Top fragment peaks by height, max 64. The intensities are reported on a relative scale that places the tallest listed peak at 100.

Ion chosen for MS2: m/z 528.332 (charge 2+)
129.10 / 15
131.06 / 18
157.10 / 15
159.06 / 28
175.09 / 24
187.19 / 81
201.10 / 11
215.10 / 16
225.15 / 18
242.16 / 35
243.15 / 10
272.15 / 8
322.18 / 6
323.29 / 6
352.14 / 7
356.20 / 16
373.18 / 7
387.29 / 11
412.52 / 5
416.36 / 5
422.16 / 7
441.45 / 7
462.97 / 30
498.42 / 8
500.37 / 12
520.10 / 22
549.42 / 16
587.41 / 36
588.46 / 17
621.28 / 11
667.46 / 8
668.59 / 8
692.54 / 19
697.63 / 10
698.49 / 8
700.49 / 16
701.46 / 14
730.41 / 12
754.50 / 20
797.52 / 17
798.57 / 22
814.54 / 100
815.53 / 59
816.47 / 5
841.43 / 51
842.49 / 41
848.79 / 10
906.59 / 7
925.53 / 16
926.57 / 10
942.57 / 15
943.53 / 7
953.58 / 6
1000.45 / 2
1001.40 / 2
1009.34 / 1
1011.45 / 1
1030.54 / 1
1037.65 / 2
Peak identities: y1 +R at 175.09 | y3 +LV at 387.29 | y4 +I at 500.37 | y5 +S at 587.41 | y6 +L at 700.49 | y7 +N at 814.54 | y8 +Q at 942.57 | b2 +IQ at 242.16 | b3 +N at 356.20 | y1-H2O at 157.10 | y7-NH3 at 797.52 | y8-NH3 at 925.53 | y8-H2O++ at 462.97 | b2-NH3 at 225.15 | a7 at 754.50 | y5 iso1 at 588.46 | y7 iso1 at 815.53 | y8-NH3 iso1 at 926.57 | y8 iso1 at 943.53
Peptide call: IQNLSILVR, confident
Chemical formula: C47H86N14O13; Share of listed intensity explained: 48%; Bond coverage: 7 of 8; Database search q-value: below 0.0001; Taxon: Mus musculus; Neutral mass: 1054.649 Da

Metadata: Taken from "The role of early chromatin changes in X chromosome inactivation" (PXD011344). The biological material was derived from Mus musculus. Recorded for this sample: strain: TX1072 female embryonic stem cell line or derived clone; material: embryonic stem cell nuclear extract; extract: anti-FLAG immunoprecipitation, on-bead digest. Digestion was done with trypsin. Recorded with HCD fragmentation (instrument: Orbitrap Fusion). Fragment m/z values are accurate only to about 0.5.